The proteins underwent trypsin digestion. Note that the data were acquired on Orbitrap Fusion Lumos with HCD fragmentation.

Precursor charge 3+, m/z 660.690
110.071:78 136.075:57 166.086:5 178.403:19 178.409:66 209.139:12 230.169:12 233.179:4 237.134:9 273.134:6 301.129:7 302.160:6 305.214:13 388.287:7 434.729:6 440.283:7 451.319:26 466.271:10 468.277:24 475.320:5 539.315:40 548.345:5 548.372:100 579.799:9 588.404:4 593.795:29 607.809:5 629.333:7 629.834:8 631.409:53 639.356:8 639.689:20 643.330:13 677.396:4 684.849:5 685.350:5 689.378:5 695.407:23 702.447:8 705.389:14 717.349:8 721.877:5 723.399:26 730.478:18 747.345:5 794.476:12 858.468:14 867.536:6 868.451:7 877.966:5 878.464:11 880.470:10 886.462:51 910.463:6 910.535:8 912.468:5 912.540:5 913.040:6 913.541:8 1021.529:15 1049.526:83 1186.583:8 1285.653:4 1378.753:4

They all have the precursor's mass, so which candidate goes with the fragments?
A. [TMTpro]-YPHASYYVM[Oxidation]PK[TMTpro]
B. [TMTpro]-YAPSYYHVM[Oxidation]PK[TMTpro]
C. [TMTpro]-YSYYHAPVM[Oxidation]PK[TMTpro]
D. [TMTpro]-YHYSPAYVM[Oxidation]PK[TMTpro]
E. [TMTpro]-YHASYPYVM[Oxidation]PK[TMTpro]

Answer: B
The number of matched b and y ions is 9 for A, 15 for B, 9 for C, 9 for D and 9 for E.

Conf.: 99%
Peak identities: y2 at 548.37 | b6 at 1049.53 | immonium H at 110.07 | immonium Y at 136.08 | y3-CH4SO at 631.41 | b5 at 886.46 | b2 at 539.32 | b7++ at 593.80 | b4 at 723.40 | y1 at 451.32 | b1 at 468.28 | y3 at 695.41 | y4-CH4SO at 730.48 | a6 at 1021.53 | b4-H2O at 705.39 | a5 at 858.47 | tag ion at 305.21 | b8++ at 643.33 | HV-CO internal at 209.14 | y4 at 794.48 | y5++ at 466.27 | HV internal at 237.13 | y7++ M+1 at 629.83 | b7 at 1186.58 | p-CH4SO+++ at 639.36 | y7++ at 629.33 | b5-H2O at 868.45 | a1 at 440.28 | YH internal at 301.13 | y5-CH4SO at 867.54 | YH-CO internal at 273.13 | PSYYHV internal at 747.35 | y3-H2O at 677.40 | b8 at 1285.65